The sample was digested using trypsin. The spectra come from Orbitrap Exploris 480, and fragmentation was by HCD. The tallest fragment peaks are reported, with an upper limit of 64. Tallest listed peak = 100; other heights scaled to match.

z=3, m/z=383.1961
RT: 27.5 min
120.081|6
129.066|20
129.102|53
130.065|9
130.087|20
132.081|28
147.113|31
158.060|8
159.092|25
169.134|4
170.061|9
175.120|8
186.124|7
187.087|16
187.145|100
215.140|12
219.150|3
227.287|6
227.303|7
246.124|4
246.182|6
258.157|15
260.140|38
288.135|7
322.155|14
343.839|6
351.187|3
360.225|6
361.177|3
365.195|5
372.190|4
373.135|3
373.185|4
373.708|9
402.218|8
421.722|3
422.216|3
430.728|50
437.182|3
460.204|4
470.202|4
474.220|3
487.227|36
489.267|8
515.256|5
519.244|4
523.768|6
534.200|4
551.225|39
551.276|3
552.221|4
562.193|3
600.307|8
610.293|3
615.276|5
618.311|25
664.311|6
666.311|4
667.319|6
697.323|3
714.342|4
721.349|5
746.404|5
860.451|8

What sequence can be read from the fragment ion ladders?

The precursor ion (m/z 383.1961, charge 3+) has a neutral mass of 1146.566 Da.

y series, C-terminal end first, starting from the mass of water plus a proton (19.018):
y1 147.113: +128.095 = K
y2 246.182: +99.069 = V
y3 360.225: +114.043 = N
y4 489.267: +129.042 = E
y5 618.311: +129.044 = E
y6 746.404: +128.093 = K
y ion 860.451: +114.047 = tentatively N, or G + G
From the final y ion to the whole peptide (MH+): 287.12 = a gap consistent with M + R, or T + W

Reading, N- to C-terminus: [gap 287.12][gap 114.047]KEENVK (unresolved stretches are given as masses).

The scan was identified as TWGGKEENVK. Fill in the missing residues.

Gap 287.12 -> TW (287.127)
Gap 114.047 -> GG (114.043)
The peptide's calculated mass is 1146.567 Da.

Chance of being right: 0.99
Identified fragments:
y_1-H2O+	129.102
y_1-NH3+	130.087
y_1+	147.113
imm. W	159.092
y_2+	246.182
a_2+	260.140
b_2+	288.135
y_3+	360.225
y_6-NH3++	365.195
int GGKE	372.190
int EEN	373.135
y_6++	373.708
y_7++	402.218
y_8-H2O++	421.722
y_8-NH3++	422.216
y_8++	430.728
y_4+	489.267
y_9-NH3++	515.256
y_9++	523.768
y_5+	618.311
y_6+	746.404
y_8+	860.451